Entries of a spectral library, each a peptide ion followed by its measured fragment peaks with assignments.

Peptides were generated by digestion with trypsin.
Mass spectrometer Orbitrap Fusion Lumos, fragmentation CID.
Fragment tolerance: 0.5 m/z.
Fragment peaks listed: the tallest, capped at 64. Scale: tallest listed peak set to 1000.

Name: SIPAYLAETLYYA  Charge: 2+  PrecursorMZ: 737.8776
```
253.12 <175> = y2
403.11 <193>
416.02 <115>
514.20 <178> = b5-H2O
515.26 <111>
532.32 <325> = b5
551.97 <99>
560.65 <85>
593.07 <201>
627.36 <280> = b6-H2O
628.25 <89> = b6-H2O 13C
630.34 <538> = y5
631.26 <99> = y5 13C
645.35 <760> = b6
646.26 <225> = b6 13C
657.55 <89>
663.51 <238>
668.43 <407>
669.39 <159>
670.28 <120>
672.37 <164>
680.29 <116>
684.38 <153>
693.58 <1000>
698.38 <400> = b7-H2O
699.49 <159> = b7-H2O 13C
702.00 <112>
706.02 <133>
707.39 <166>
711.31 <150>
715.42 <187>
716.38 <498> = b7
718.20 <116>
719.51 <379>
720.25 <389>
728.55 <209>
759.35 <652> = y6
760.42 <173> = y6 13C
766.23 <91>
772.66 <93>
774.60 <114>
791.46 <112>
827.51 <135> = b8-H2O
830.43 <684> = y7
831.44 <285> = y7 13C
845.41 <325> = b8
846.40 <128> = b8 13C
887.41 <86>
896.57 <138>
905.24 <100>
943.47 <486> = y8
944.42 <172> = y8 13C
1023.60 <130>
1041.60 <250> = b10-H2O
1059.45 <115> = b10
1091.53 <100>
1106.57 <155> = y9
1185.65 <114>
1186.71 <90>
1204.54 <250> = b11-H2O
1205.67 <212> = b11-H2O 13C
1222.61 <522> = b11
1223.57 <324> = b11 13C
1274.56 <144> = y11
```
Confidence in the match: 99%